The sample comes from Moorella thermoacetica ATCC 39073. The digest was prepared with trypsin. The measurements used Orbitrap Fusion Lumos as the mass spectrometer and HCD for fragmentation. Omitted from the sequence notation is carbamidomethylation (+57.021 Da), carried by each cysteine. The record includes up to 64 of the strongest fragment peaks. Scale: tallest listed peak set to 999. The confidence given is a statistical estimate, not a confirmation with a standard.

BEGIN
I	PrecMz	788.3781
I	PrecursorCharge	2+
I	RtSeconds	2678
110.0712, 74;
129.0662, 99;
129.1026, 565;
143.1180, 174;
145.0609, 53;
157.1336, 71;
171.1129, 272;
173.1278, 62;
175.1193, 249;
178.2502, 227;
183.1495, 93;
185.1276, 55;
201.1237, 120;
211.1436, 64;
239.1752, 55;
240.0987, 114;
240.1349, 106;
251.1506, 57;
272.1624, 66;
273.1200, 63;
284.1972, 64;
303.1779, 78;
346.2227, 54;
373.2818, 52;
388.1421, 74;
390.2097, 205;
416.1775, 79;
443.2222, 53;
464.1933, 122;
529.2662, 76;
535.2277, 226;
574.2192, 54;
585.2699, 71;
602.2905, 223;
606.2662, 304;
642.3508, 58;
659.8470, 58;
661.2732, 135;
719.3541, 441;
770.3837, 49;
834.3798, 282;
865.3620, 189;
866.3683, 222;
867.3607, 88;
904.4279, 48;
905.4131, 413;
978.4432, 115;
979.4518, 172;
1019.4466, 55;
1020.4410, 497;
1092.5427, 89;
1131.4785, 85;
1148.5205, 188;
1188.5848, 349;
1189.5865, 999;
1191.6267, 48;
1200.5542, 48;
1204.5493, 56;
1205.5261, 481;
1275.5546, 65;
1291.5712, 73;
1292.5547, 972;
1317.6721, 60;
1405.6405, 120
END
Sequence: VAISGQDADLAACQ[+0.9840]R (98%)
Modifications: deamidation on Q14
Formula: C63H106N20O25S
Mass error: +3.7 ppm
Intensity explained: 48%
Bond coverage: 11 of 14
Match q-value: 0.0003
Protein match: D-xylose-binding periplasmic protein (Moth_2022, Q2RGX1)
Position in protein: 262-276
Observed mass: 1574.742 Da
Order taken from the database: V1-A2, G5-Q6, C13-Q14
Peak labels: 175.12: y1; 464.19: y3; 535.23: y4; 606.27: y5; 719.35: y6; 834.38: y7; 905.41: y8; 1020.44: y9; 1205.53: y11; 1292.55: y12; 1405.64: y13; 171.11: b2; 284.20: b3; 1131.48: y10-NH3; 143.12: a2; 145.06: SG internal; 157.13: AI-CO internal; 173.13: IS-CO internal; 185.13: AI internal; 201.12: IS internal; 272.16: AIS internal; 273.12: SGQ internal